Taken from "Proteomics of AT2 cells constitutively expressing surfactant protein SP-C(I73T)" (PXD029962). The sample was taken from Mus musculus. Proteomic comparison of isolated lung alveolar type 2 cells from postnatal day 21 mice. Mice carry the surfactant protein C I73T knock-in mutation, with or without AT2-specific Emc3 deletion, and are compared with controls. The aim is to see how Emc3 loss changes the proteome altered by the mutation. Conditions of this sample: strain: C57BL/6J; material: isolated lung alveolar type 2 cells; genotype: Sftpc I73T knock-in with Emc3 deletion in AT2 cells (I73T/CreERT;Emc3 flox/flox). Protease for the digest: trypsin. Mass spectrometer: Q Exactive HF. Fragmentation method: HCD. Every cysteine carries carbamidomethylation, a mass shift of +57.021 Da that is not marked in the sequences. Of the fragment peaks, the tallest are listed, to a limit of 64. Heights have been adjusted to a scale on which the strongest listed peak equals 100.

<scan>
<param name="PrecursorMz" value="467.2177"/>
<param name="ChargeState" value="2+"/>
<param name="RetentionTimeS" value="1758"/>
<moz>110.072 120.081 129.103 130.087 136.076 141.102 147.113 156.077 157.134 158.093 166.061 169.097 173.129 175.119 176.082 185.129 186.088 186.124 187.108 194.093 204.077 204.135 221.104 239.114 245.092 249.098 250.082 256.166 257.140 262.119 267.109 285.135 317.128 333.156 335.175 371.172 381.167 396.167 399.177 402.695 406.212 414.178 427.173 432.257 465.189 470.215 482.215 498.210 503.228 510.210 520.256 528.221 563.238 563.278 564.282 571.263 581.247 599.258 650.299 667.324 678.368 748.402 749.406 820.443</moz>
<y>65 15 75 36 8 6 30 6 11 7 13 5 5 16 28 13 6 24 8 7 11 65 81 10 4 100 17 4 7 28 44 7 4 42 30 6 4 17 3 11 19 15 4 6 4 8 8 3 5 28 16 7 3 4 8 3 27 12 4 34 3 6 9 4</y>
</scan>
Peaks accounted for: 147.113: y1 +K, 204.135: y2 +G, 335.175: y3 +M, 406.212: y4 +A, 520.256: y5 +N, 667.324: y6 +F, 402.695: y7(2+) +H, 267.109: b2 +EH, 414.178: b3 +F, 528.221: b4 +N, 599.258: b5 +A, 129.103: y1-H2O, 130.087: y1-NH3, 186.124: y2-H2O, 187.108: y2-NH3, 503.228: y5-NH3, 650.299: y6-NH3, 249.098: b2-H2O, 396.167: b3-H2O, 510.210: b4-H2O, 581.247: b5-H2O, 239.114: a2, 571.263: a5, 158.093: internal NA-CO, 186.088: internal NA, 257.140: internal HF-CO, 262.119: internal FN, 285.135: internal HF, 317.128: internal NAM, 333.156: internal FNA, 399.177: internal HFN, 470.215: internal HFNA, 110.072: immonium H, 120.081: immonium F
Sequence: EHFNAMGK
Chance of being right: 99%
PTMs: none | Formula: C40H60N12O12S | Matched intensity: 73% | Bonds covered: 7 of 7 | From protein: NADPH--cytochrome P450 reductase (Por, P37040) | Organism: Mus musculus | Neutral mass: 932.421 Da | Order taken from the database: none